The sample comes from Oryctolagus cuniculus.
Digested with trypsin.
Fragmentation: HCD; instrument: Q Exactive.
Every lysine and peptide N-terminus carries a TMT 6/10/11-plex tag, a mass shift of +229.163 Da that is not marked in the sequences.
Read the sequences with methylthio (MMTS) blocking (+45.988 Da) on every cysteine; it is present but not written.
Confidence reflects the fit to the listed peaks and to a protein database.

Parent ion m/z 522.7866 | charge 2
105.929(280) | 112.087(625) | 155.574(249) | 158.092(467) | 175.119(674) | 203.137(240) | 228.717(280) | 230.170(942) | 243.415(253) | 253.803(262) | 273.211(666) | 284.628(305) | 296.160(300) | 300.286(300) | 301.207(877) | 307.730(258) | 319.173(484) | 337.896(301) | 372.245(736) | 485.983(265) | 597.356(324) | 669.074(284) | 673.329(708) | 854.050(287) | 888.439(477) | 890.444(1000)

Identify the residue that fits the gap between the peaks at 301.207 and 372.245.
The separation is 71.038, consistent with alanine (A) at residue mass 71.037.

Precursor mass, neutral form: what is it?
1043.559 Da, calculated as (m/z − 1.00728) × 2.

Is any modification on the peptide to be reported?
No modifications to list.

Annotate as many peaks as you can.
112.087: immonium R-NH3 | 158.092: y1-NH3 | 175.119: y1 | 230.170: tag ion | 273.211: a1 | 301.207: b1 | 319.173: y3 | 372.245: b2 | 597.356: b5 | 673.329: y7

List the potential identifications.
{"AAPAGEGSR": 0.98}

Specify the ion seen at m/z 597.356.
m/z 597.356: b5, the first 5 residues (AAPAG), charge 1+.

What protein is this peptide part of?
Heat shock protein beta-2 (HSPB2, G1T4G1), residues 53 to 61.